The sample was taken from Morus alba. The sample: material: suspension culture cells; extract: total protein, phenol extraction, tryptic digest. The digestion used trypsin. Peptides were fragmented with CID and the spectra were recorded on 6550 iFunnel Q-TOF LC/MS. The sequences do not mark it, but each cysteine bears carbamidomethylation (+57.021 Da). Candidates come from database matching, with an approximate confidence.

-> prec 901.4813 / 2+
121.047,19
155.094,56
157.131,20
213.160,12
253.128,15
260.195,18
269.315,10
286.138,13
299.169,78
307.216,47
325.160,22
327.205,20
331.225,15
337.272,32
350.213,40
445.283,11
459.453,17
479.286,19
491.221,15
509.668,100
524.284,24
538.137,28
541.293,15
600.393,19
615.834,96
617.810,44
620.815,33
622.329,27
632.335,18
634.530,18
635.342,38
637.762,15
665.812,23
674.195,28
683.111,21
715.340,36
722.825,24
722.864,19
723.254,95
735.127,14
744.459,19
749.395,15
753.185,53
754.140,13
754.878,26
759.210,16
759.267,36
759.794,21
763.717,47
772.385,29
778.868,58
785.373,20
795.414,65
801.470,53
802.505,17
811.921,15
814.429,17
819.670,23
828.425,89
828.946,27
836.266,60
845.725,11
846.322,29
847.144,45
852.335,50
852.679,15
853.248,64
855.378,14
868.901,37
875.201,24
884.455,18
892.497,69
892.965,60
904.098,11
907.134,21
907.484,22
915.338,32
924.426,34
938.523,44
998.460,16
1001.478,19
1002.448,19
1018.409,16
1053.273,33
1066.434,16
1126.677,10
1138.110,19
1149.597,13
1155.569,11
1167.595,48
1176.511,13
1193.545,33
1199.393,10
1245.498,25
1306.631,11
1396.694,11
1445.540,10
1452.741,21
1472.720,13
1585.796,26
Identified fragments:
* 260.195 = y2
* 445.283 = y4
* 744.459 = y7
* 801.470 = y8
* 1167.595 = y11
* 1452.741 = y14
* 795.414 = y15++
* 213.160 = b2
* 350.213 = b3
* 635.342 = b6
* 749.395 = b7
* 1001.478 = b9
* 828.425 = b16++
* 1149.597 = y11-H2O
* 632.335 = y12-NH3++
* 620.815 = b12-H2O++
* 892.965 = parent-NH3++
Candidate peptides: {"LVHGDLNDHGSLVNAIK": 0.99}
Precursor error: -0.1 ppm
Matched intensity: 20%
Bond coverage: 9 of 16
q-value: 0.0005
Measured neutral mass: 1800.948 Da